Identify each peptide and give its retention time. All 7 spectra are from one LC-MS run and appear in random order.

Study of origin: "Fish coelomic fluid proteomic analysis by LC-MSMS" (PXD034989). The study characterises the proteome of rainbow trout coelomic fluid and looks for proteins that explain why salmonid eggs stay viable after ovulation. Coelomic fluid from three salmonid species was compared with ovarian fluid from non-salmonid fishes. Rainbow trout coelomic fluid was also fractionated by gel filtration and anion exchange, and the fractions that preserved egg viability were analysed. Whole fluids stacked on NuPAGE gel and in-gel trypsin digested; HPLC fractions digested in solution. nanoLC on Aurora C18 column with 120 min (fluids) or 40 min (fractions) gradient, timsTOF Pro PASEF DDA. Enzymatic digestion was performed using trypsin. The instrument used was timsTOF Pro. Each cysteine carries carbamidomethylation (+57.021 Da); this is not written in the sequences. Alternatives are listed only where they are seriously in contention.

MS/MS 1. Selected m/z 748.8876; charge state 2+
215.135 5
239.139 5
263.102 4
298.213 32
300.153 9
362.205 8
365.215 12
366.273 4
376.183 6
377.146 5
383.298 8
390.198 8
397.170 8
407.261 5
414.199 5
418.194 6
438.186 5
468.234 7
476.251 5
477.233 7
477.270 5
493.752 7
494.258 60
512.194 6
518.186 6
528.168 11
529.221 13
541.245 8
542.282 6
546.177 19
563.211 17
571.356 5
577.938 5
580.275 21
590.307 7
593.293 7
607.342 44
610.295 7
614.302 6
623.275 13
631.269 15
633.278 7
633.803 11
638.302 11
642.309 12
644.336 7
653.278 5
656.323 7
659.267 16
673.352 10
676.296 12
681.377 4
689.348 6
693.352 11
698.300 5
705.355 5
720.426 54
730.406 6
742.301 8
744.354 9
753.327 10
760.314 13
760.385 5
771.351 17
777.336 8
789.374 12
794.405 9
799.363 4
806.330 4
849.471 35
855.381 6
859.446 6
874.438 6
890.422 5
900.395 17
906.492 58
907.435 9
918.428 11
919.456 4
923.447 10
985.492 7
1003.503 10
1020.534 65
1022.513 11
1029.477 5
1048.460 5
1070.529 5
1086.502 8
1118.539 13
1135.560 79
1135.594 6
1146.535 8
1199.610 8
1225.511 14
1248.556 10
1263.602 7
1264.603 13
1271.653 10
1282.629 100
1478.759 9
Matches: {"TIFDNGELLEFAK": 0.99}
Peaks accounted for:
- 1282.63: y11
- 1135.56: y10
- 1020.53: y9
- 494.26: y4
- 906.49: y8
- 720.43: y6
- 607.34: y5
- 849.47: y7
- 631.27: b6-NH3
- 1118.54: y10-NH3
- 1264.60: y11-H2O
- 760.31: b7-NH3
- 365.22: y3
- 1003.50: b9
- 300.15: internal GEL
- 390.20: internal LEF
- 777.34: b7
- 362.21: b3
- 477.23: b4
- 985.49: b9-H2O
- 376.18: internal IFD
- 689.35: y12-H2O 2+
- 890.42: b8
- 377.15: internal FDN
- 476.25: y4-H2O
- 215.14: b2
- 414.20: internal NGEL
- 263.10: internal FD
RT: 80.4 min

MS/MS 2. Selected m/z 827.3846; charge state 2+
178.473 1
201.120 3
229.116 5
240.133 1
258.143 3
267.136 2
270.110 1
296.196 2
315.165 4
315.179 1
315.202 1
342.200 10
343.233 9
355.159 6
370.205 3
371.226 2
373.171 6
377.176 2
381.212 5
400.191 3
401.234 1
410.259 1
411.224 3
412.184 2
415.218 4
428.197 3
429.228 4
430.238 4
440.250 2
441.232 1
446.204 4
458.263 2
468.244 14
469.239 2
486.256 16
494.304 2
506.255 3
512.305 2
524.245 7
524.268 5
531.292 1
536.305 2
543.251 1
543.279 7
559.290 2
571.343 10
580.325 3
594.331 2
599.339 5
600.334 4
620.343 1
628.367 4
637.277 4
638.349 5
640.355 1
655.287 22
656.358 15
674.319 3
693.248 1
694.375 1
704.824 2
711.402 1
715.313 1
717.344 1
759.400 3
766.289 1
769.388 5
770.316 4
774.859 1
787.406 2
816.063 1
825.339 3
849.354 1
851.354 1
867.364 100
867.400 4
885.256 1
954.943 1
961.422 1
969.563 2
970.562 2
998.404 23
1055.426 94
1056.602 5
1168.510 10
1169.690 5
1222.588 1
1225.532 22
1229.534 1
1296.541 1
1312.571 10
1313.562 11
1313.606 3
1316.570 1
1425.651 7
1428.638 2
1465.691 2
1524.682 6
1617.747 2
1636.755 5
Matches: {"DILSGIGMPDMFSDR": 0.99}
Peaks accounted for:
- 867.36: y7
- 1055.43: y9
- 998.40: y8
- 655.29: y5
- 1225.53: y11
- 486.26: b5
- 656.36: b7
- 468.24: b5-H2O
- 1312.57: y12
- 342.20: b3
- 1168.51: y10
- 571.34: a6
- 1425.65: y13
- 524.25: y4
- 229.12: b2
- 638.35: b7-H2O
- 769.39: b8-H2O
- 599.34: b6
- 429.23: b4
- 315.17: internal SGIG
- 637.28: y5-H2O
- 770.32: y6
- 628.37: a7
- 411.22: b4-H2O
- 258.14: internal LSG
- 759.40: a8
- 201.12: a2
- 377.18: y3
- 458.26: a5
- 787.41: b8
- 371.23: internal ILSG
- 693.25: internal PDMFSD
- 849.35: y7-H2O
- 240.13: internal LSG-H2O
RT: 90.1 min

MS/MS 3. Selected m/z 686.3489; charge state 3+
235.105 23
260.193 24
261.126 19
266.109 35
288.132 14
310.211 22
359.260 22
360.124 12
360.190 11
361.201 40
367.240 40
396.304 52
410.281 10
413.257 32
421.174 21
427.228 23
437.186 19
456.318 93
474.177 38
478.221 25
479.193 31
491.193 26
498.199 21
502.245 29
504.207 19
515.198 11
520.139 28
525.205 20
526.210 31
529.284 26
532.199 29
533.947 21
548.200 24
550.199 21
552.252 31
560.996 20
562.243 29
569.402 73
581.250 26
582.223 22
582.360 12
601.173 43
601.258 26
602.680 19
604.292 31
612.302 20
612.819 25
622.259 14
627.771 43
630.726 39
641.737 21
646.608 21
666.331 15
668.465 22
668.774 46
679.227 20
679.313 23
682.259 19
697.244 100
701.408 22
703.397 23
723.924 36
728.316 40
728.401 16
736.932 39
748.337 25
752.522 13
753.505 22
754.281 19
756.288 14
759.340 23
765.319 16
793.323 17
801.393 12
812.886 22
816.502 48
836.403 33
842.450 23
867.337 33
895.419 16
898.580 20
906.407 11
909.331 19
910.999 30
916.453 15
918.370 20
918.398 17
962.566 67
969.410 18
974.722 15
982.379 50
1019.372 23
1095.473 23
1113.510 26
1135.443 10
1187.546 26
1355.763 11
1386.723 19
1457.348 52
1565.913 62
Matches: {"DGFTEM[+15.9949]LGDLFM[+15.9949]VLPVIK": 0.99}
Peaks accounted for:
- 697.24: b6
- 456.32: y4
- 569.40: y5
- 962.57: y8
- 982.38: b9
- 867.34: b8
- 532.20: b5-H2O
- 260.19: y2
- 1095.47: b10
- 310.21: internal VLP
- 359.26: y3
- 668.47: y6
- 421.17: b4
- 679.23: b6-H2O
RT: 100.1 min

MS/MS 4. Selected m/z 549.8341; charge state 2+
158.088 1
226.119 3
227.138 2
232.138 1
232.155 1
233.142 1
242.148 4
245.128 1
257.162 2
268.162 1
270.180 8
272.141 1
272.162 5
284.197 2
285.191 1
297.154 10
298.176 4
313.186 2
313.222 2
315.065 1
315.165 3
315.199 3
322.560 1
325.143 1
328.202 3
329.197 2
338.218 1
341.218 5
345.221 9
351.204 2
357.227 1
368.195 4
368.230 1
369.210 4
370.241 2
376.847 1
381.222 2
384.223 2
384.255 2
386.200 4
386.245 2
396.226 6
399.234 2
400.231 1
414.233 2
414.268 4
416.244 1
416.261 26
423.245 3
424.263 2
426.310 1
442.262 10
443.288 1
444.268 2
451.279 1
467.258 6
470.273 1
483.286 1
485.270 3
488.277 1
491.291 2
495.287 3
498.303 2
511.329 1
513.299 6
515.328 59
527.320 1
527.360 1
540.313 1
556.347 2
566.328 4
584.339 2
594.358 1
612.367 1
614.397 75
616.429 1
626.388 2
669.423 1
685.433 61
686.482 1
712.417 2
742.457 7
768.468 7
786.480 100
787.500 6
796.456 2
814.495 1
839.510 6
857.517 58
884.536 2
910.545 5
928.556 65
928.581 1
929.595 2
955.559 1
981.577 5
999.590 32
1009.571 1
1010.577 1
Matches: {"VAAATAVVAIGR": 0.99}
Peaks accounted for:
- 786.48: y8
- 614.40: y6
- 928.56: y10
- 685.43: y7
- 515.33: y5
- 857.52: y9
- 999.59: y11
- 416.26: y4
- 345.22: y3
- 270.18: internal AVV
- 768.47: y8-H2O
- 839.51: y9-H2O
- 396.23: b5-H2O
- 467.26: b6-H2O
- 910.55: y10-H2O
- 341.22: internal AVVA
- 981.58: y11-H2O
- 272.16: internal TAV
- 242.15: b3
- 566.33: b7-H2O
- 315.17: internal AAAT
- 485.27: b6
- 584.34: b7
- 399.23: y4-NH3
- 556.35: a7
- 498.30: y5-NH3
- 284.20: internal VAI
- 313.19: b4
- 414.23: b5
- 491.29: y11-H2O 2+
- 285.19: a4
- 232.14: y2
RT: 41.1 min

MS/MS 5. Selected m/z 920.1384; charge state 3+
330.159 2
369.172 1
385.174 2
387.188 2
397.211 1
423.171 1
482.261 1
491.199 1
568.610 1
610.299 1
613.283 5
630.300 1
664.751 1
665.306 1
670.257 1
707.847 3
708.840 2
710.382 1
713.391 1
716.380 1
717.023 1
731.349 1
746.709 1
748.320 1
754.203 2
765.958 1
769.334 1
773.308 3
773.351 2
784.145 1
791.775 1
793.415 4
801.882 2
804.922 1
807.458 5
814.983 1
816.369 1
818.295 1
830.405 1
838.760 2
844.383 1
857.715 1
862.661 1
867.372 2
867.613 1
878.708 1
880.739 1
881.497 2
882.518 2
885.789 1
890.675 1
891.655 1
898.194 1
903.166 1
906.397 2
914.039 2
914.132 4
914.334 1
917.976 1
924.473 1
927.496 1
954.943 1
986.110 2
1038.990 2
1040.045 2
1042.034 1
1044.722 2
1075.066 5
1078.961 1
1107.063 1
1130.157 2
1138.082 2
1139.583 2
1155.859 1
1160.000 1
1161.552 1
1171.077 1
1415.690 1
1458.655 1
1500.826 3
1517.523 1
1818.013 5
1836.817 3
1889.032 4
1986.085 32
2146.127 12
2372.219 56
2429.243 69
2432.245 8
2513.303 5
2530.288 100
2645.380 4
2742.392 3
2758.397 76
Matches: {"DITGPECPAGFIRPPLIMLSVDGFR": 0.99}
Peaks accounted for:
- 2530.29: y23
- 2758.40: prec
- 2429.24: y22
- 2372.22: y21
- 1986.09: y18
- 2146.13: y19
- 1818.01: y16
- 613.28: b6
- 2513.30: y23-NH3
- 807.46: y14 2+
- 793.42: y7
- 914.13: prec-H2O 3+
- 1889.03: y17
- 707.85: b13 2+
- 1500.83: y13
- 773.31: b7
- 387.19: b4
- 1138.08: y20 2+
- 1040.05: b19 2+
- 924.47: y8
- 917.98: b17 2+
- 369.17: b4-H2O
- 397.21: y7 2+
RT: 95.9 min

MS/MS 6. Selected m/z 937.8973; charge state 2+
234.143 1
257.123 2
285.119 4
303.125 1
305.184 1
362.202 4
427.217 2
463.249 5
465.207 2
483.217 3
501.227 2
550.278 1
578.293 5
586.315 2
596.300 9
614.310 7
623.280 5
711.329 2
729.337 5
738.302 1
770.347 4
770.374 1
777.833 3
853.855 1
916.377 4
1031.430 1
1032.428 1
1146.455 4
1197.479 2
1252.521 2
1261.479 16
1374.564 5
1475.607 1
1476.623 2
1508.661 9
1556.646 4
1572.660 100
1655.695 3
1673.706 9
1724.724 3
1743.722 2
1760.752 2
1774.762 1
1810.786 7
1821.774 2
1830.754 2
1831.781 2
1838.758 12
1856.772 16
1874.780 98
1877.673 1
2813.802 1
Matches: {"GGSTPTIDDNM[+15.9949]FCTGASK": 0.99}
Peaks accounted for:
- 1572.66: y14
- 1874.78: prec
- 1261.48: y11
- 1508.66: y14-CH4SO
- 1673.71: y15
- 596.30: b7-H2O
- 614.31: b7
- 623.28: y6
- 1374.56: y12
- 729.34: b8
- 463.25: y5
- 1146.46: y10
- 285.12: b4-H2O
- 770.35: y7
- 362.20: y4
- 483.22: b6-H2O
- 777.83: y14-H2O 2+
- 1655.70: y15-H2O
- 586.32: a7
- 1197.48: y11-CH4SO
- 711.33: b8-H2O
- 1476.62: y13 M+1
- 427.22: internal PTID
- 1252.52: b12
- 1760.75: y16
- 1743.72: y16-NH3
- 501.23: b6
- 305.18: y3
- 738.30: y13 2+
- 1032.43: y9 M+1
- 1475.61: y13
- 234.14: y2
- 1031.43: y9
- 303.13: b4
RT: 40.6 min

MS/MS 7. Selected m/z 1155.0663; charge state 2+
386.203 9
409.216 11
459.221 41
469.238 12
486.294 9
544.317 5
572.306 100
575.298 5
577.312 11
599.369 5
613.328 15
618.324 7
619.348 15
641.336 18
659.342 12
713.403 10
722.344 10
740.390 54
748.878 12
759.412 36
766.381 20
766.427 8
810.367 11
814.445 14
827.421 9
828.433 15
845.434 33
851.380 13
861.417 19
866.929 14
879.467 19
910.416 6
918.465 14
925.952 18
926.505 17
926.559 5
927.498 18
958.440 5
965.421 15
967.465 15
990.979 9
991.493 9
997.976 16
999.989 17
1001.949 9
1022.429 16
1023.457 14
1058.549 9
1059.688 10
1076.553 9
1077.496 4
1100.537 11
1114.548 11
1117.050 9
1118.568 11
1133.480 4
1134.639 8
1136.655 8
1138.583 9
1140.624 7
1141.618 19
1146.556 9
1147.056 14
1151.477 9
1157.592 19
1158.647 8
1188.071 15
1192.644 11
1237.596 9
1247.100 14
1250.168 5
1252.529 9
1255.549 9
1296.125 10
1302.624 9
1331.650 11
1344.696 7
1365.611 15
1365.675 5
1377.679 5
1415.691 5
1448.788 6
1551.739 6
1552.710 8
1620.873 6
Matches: {"[-17.0265]-QSIFISVSVLTEGGGEM[+15.9949]VEAEK": 0.99}
Peaks accounted for:
- 572.31: b5
- 740.39: b7-H2O
- 459.22: b4
- 845.43: b8
- 1141.62: b11-NH3
- 641.34: b6-H2O
- 925.95: y18 2+
- 926.51: b9-H2O
- 1022.43: y10
- 965.42: y9
- 1365.61: y13
- 1147.06: prec-NH3 2+ M+1
- 851.38: y7
- 659.34: b6
- 722.34: y6
- 827.42: b8-H2O
- 1146.56: prec-NH3 2+
- 1252.53: y12
- 990.98: y19-NH3 2+
- 1151.48: y11
- 1158.65: b11
- 1140.62: b11-H2O
- 1344.70: b13
- 1551.74: y15
- 575.30: y5
- 958.44: y10-CH4SO
- 1133.48: y11-H2O
RT: 96.0 min